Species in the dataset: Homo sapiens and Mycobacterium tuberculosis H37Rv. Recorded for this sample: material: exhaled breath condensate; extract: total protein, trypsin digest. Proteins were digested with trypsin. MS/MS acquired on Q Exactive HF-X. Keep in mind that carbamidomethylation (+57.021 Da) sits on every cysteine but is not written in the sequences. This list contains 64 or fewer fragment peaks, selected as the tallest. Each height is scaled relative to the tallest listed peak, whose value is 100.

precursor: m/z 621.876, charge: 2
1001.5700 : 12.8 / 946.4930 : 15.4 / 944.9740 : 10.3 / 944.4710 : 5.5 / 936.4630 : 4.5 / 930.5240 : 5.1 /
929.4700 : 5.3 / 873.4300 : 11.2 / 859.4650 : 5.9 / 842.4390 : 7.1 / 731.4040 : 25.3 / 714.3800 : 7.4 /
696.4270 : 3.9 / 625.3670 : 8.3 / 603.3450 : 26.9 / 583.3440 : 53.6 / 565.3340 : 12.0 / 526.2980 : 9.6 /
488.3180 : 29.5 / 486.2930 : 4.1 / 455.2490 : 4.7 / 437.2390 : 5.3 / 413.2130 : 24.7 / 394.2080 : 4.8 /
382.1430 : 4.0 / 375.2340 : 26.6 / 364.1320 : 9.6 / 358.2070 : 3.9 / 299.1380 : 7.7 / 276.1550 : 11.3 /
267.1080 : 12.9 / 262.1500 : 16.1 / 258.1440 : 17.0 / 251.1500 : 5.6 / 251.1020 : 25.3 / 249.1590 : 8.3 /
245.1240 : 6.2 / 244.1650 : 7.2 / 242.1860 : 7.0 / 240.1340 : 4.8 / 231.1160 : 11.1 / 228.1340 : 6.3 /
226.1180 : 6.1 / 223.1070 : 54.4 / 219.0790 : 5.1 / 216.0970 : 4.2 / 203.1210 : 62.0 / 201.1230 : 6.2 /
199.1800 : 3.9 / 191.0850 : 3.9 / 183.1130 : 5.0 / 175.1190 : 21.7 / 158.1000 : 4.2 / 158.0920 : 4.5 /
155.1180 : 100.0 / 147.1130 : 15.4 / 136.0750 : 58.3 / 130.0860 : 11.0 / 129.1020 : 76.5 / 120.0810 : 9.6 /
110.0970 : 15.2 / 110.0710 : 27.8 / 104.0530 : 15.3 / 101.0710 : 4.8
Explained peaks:
147.11 y1
276.16 y2
486.29 y4
583.34 y5
696.43 y6
930.52 y8
1001.57 y9
565.33 y10(2+)
242.19 b2
129.10 y1-H2O
130.09 y1-NH3
258.14 y2-H2O
120.08 imm. F
ID: IKASFIPPLEK (99%)
PTMs: none
Intensity explained: 24%
Cleavages seen: 8 of 10
Protein match: Pigment epithelium-derived factor (SERPINF1, Q95121)
Precursor neutral mass: 1241.737 Da
Stretches of unproven order: S4-F5, P8-L9